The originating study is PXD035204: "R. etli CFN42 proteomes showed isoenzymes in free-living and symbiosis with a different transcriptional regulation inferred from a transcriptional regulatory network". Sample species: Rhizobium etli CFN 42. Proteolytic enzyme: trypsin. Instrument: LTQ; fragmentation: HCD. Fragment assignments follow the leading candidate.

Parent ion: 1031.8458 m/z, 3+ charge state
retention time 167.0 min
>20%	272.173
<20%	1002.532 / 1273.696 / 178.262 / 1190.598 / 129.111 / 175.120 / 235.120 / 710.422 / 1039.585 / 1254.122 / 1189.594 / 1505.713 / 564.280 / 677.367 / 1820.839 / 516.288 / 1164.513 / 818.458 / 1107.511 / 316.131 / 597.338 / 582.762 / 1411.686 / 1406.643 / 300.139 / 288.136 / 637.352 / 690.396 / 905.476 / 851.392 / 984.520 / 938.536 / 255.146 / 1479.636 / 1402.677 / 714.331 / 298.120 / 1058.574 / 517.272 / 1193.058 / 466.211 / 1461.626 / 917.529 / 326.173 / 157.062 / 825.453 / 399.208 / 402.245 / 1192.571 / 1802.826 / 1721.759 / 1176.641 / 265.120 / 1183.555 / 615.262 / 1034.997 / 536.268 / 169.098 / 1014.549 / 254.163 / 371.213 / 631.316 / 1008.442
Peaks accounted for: y1 +R 175.120; y2 +P 272.173; y5 +PLD 597.338; y6 +L 710.422; y7 +D 825.453; y8 +I 938.536; y9 +T 1039.585; y10 +H 1176.641; y11 +P 1273.696; y11^2 637.352; y22^2 1190.598; b2 +EW 316.131; b5 +PAM 615.262; b6 +V 714.331; b7 +H 851.392; b14 1479.636; b16 +IE 1721.759; b17 +V 1820.839; b26^2 1411.686; y2-18 254.163; y2-17 255.146; b2-18 298.120; b4-18 466.211; b14-18 1461.626; b17-18 1802.826; b22-18^2 1183.555; b26-18^2 1402.677; a2 288.136; internal-PA 169.098; internal-PH 235.120; internal-PAM 300.139; internal-EVP 326.173; internal-PAMV 399.208; internal-PAMVH 536.268; internal-PHTID 564.280; internal-PHTIDL 677.367
Matches:
#1 EWPAMVHGDNGLGDIEVPHTIDLPLDPR (secure, 99%)
Monoisotopic mass: 3092.5026 Da; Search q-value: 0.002; Protein match: Inosine-uridine preferring nucleoside hydrolase protein (iunH2, Q2K7C4); Protein positions: 62-89; Organism: Rhizobium etli; Precursor neutral mass: 3092.516 Da